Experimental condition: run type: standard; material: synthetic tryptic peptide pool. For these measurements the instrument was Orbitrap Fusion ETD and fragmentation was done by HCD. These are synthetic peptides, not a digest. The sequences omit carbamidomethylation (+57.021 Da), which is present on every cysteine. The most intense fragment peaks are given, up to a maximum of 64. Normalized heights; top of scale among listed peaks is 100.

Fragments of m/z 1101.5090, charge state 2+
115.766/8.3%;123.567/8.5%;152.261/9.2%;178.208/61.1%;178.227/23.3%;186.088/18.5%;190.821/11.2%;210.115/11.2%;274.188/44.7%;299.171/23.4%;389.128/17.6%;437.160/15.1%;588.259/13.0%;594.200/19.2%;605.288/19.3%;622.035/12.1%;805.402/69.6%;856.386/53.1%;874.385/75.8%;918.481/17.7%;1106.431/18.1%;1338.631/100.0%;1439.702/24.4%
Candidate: NALSTEM[Oxidation]TPCYISLSEDVR
ID confidence: high, 90%
Molecular formula: C91H148N24O35S2
Calculated monoisotopic mass: 2200.9980 Da
Bonds covered: 8 of 18
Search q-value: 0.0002
Precursor neutral mass: 2201.003 Da
Peptide ends: one end was not made by the enzyme
Annotation: b2 186.088; y2 274.188; b3 299.171; y5-NH3 588.259; y5 605.288; y7 805.402; y8 918.481; y11 1338.631; y12 1439.702